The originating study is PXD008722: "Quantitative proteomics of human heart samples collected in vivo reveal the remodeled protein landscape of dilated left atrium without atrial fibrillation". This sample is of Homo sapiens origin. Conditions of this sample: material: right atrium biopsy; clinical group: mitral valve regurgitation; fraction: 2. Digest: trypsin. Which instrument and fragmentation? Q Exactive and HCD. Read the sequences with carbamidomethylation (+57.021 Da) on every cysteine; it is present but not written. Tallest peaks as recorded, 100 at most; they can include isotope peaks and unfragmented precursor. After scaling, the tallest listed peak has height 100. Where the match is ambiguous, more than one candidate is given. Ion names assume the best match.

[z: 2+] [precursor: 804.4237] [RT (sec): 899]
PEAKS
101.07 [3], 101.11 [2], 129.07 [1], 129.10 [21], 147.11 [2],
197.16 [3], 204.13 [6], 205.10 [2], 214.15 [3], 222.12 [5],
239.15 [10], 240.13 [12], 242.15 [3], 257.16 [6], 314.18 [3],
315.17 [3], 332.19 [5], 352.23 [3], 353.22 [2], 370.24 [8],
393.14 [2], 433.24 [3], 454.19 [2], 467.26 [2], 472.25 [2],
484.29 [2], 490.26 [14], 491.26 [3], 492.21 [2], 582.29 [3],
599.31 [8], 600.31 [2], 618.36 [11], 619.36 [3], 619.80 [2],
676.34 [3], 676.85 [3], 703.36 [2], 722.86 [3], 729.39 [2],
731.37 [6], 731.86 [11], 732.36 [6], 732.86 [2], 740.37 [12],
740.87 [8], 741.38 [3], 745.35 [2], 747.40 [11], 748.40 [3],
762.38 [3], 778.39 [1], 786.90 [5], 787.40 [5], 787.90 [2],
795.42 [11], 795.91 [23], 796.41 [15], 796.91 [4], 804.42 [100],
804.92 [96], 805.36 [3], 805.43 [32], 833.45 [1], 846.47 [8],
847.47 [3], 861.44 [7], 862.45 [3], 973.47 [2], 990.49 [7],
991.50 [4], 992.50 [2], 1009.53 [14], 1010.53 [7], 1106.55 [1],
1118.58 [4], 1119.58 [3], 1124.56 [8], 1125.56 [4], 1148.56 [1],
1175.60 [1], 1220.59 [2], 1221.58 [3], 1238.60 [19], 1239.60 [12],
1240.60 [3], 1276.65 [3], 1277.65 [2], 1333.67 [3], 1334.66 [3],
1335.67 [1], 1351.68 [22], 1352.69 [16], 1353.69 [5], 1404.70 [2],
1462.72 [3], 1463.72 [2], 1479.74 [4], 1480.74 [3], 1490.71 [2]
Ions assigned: 804.42 p++; 804.92 p++ isotope; 805.43 p++ 2nd isotope; 795.91 p-NH3++; 1351.68 y12+; 129.10 y1-H2O+; 1238.60 y11+; 1352.69 y12+ isotope; 796.41 p-NH3++ isotope; 490.26 y5+; 1009.53 y9+; 240.13 b2-NH3+; 740.37 y13++; 1239.60 y11+ isotope; 795.42 p-H2O++; 618.36 y6+; 747.40 y7+; 731.86 y13-NH3++; 239.15 b2-H2O+; 370.24 b3+; 599.31 b5+; 1124.56 y10+; 846.47 y8+; 740.87 y13++ isotope; 1010.53 y9+ isotope; 990.49 b8+; 861.44 b7+; 204.13 y2+; 731.37 b13++; 257.16 b2+; 732.36 y13-NH3++ isotope; 1353.69 y12+ 2nd isotope; 332.19 y3+; 796.91 p-NH3++ 2nd isotope; 1479.74 y13+; 1125.56 y10+ isotope; 1118.58 b9+; 991.50 b8+ isotope; 748.40 y7+ isotope; 1480.74 y13+ isotope; 315.17 y3-NH3+; 101.07 Imm-Q; 1462.72 y13-NH3+; 1221.58 y11-NH3+; 433.24 y4+; 1240.60 y11+ 2nd isotope; 762.38 b6+; 1334.66 y12-NH3+; 847.47 y8+ isotope; 676.34 y12++; 352.23 b3-H2O+; 214.15 internal QI-CO; 1276.65 b11+; 619.36 y6+ isotope; 314.18 y3-H2O+; 722.86 b13-NH3++; 676.85 y12++ isotope; 1119.58 b9+ isotope; 862.45 b7+ isotope; 741.38 y13++ 2nd isotope; 242.15 internal QI; 491.26 y5+ isotope; 582.29 b5-NH3+; 1333.67 y12-H2O+; 729.39 y7-H2O+; 353.22 b3-NH3+; 101.11 a1+; 467.26 b4-NH3+; 472.25 y5-H2O+; 1463.72 y13-NH3+ isotope; 992.50 b8+ 2nd isotope; 1220.59 y11-H2O+; 147.11 y1+; 1404.70 b12+; 745.35 b6-NH3+; 492.21 internal NDYV; 393.14 internal NDY; 973.47 b8-NH3+; 732.86 y13-NH3++ 2nd isotope; 1277.65 b11+ isotope; 619.80 y11++; 484.29 b4+; 1106.55 y10-H2O+; 1335.67 y12-NH3+ isotope; 1175.60 b10+; 833.45 a7+
Assignment: KQINDYVEKGTQGK, probability 99%
Monoisotopic mass: 1606.8315 Da
Precursor error: +0.8 ppm
Explained intensity: 95%
Cleavages seen: 13 of 13
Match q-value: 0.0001
From protein: Alpha-1-antitrypsin (SERPINA1, P01009)
Order not shown by the fragments: none